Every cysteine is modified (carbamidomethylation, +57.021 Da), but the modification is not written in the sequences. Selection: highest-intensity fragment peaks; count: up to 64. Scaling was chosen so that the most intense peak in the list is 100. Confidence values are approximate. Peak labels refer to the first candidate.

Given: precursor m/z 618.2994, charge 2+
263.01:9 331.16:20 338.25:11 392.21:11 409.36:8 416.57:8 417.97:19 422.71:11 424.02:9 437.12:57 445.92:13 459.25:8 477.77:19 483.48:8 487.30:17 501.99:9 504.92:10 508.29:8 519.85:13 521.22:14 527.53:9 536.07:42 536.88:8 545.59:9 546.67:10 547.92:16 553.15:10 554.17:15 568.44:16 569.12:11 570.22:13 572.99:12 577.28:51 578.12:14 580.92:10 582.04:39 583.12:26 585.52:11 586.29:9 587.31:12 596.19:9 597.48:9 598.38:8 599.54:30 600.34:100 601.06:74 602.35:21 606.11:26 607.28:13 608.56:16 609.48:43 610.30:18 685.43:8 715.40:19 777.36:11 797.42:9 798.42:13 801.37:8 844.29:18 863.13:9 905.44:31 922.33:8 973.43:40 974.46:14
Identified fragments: {"b2": 263.01, "y3": 331.16, "b3": 392.21, "y8++": 422.71, "y4": 459.25, "y9++": 487.30, "b4": 521.22, "y5-NH3": 570.22, "y5": 587.31, "precursor-H2O++": 609.48, "y7": 715.40, "b7": 777.36, "y8": 844.29, "b8": 905.44, "y9": 973.43, "y9 isotope": 974.46}
Best hit: VYEEGAQQPSK
Est. probability: 0.99
PTMs: none
Elemental formula: C53H82N14O20
Calculated monoisotopic mass: 1234.5830 Da
Error: +1.0 ppm
Cleavages seen: 6 of 10
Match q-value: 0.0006
Observed mass: 1234.584 Da
Order taken from the database: V1-Y2, G5-A6, P9-K11

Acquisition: The digest was prepared with trypsin. Acquired with CID fragmentation. Fragment masses are of low resolution, good to about 0.5 m/z.